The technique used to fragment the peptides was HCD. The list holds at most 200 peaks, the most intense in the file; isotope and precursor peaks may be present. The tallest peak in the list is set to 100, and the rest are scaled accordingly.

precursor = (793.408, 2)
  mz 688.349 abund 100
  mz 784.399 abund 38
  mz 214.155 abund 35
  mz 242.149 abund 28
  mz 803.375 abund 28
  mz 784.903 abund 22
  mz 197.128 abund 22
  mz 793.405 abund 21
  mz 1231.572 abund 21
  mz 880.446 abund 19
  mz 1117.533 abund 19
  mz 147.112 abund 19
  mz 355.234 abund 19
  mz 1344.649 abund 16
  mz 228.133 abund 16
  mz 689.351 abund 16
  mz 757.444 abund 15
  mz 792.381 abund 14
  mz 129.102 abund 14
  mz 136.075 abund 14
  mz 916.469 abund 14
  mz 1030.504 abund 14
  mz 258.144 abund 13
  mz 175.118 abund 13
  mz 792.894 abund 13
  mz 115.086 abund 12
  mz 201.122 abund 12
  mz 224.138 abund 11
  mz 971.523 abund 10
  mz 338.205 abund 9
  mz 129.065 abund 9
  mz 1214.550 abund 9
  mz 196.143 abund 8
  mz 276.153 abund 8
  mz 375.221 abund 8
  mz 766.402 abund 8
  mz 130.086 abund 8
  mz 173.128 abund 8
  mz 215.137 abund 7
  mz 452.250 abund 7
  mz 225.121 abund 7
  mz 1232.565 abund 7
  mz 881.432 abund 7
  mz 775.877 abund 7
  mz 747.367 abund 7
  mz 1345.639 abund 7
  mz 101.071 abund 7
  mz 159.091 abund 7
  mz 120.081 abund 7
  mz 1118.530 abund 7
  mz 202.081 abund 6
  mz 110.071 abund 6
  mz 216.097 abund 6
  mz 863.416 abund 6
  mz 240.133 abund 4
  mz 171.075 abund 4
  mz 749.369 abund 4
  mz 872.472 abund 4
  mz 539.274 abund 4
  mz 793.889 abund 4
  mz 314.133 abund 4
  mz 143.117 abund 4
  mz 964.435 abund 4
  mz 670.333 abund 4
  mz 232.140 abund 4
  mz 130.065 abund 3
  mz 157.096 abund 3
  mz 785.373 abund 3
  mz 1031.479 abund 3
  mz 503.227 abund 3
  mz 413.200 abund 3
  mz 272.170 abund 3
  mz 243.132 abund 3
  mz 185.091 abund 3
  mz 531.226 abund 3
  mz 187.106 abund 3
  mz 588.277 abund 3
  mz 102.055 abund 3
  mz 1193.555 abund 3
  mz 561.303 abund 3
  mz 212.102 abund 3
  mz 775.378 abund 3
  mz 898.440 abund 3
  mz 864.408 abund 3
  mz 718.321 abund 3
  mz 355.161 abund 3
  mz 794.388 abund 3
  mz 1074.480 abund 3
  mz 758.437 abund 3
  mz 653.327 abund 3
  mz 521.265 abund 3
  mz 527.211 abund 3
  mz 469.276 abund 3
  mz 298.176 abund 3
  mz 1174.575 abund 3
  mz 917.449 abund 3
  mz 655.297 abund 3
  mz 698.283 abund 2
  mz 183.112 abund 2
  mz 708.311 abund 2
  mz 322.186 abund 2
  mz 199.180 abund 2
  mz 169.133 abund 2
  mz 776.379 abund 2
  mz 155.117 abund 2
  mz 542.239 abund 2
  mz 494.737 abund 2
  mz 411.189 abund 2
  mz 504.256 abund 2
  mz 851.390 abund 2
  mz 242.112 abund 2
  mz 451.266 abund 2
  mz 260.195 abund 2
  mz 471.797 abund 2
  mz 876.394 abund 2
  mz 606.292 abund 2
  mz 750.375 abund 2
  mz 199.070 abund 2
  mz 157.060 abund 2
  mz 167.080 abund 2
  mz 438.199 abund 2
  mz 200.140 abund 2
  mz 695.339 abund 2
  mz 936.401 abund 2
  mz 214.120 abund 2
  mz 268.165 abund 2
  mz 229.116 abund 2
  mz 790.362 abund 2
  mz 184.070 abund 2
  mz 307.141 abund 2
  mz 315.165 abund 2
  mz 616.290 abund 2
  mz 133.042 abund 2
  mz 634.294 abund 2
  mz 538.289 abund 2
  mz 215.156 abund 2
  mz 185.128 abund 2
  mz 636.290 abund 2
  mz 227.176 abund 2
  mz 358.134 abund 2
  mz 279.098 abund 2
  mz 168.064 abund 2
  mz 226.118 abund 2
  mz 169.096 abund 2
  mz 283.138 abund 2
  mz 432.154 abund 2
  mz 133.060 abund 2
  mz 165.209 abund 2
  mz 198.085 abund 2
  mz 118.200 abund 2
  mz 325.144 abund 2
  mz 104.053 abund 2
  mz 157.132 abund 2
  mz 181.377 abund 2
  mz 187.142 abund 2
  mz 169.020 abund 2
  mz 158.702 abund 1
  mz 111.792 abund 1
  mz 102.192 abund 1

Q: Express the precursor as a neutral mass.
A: 1584.801 Da; that is (m/z − 1.00728) times 2.

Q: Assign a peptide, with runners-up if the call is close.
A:
1) QLLNSNLDPSEVEK 0.99

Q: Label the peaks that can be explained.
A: 101.071 a1, 102.055 immonium E, 129.102 y1-H2O, 130.086 y1-NH3, 147.112 y1, 157.096 internal PS-CO, 167.080 internal PS-H2O, 184.070 internal NS-H2O, 185.091 internal PS, 199.180 internal LL-CO, 200.140 internal LN-CO, 201.122 internal LD-CO, 202.081 internal NS, 214.155 a2, 215.156 a2 iso1, 224.138 b2-H2O, 225.121 b2-NH3, 227.176 internal LL, 228.133 internal LN, 229.116 internal LD, 242.149 b2, 258.144 y2-H2O, 276.153 y2, 314.133 internal PSE, 315.165 internal LNS, 338.205 b3-NH3, 355.234 b3, 375.221 y3, 413.200 internal LDPS, 451.266 b4-H2O, 452.250 b4-NH3, 469.276 b4, 538.289 b5-H2O, 539.274 b5-NH3, 616.290 y11 2+, 653.327 b6-NH3, 670.333 y6-H2O, 688.349 y6, 689.351 y6 iso1, 766.402 b7-NH3, 784.399 parent-H2O 2+, 784.903 parent-H2O 2+ iso1, 785.373 y7-H2O, 793.405 parent 2+, 803.375 y7, 880.446 b8-H2O, 881.432 b8-NH3, 898.440 y8-H2O, 916.469 y8, 1030.504 y9, 1117.533 y10, 1118.530 y10 iso1, 1214.550 y11-NH3, 1231.572 y11, 1232.565 y11 iso1, 1344.649 y12

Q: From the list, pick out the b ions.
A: b2, b3 and b4.

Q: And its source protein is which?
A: Valine--tRNA ligase (VARS1, P26640), residues 888 to 901.